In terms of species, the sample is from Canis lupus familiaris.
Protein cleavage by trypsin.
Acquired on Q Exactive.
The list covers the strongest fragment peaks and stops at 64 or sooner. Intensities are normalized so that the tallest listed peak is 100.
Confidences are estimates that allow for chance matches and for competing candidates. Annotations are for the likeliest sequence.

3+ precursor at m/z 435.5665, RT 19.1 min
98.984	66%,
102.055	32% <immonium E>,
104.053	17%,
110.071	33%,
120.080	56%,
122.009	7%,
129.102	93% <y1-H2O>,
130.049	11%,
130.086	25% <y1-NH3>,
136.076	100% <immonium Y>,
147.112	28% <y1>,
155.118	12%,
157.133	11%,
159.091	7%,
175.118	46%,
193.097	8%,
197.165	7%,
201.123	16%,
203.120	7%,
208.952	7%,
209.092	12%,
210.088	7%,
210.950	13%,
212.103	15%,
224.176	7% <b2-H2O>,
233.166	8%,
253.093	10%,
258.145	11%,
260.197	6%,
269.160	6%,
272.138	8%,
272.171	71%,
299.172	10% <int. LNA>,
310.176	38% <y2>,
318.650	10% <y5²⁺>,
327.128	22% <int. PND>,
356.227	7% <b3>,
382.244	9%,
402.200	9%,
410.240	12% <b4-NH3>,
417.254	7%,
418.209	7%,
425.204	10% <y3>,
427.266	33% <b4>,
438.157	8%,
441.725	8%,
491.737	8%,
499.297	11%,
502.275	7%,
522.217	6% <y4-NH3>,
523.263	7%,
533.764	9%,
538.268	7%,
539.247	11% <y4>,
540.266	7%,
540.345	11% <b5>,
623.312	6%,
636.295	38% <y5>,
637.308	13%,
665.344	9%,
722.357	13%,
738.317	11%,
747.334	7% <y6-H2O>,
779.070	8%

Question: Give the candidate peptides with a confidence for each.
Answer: KLNAIEPNDYK (high, 99%)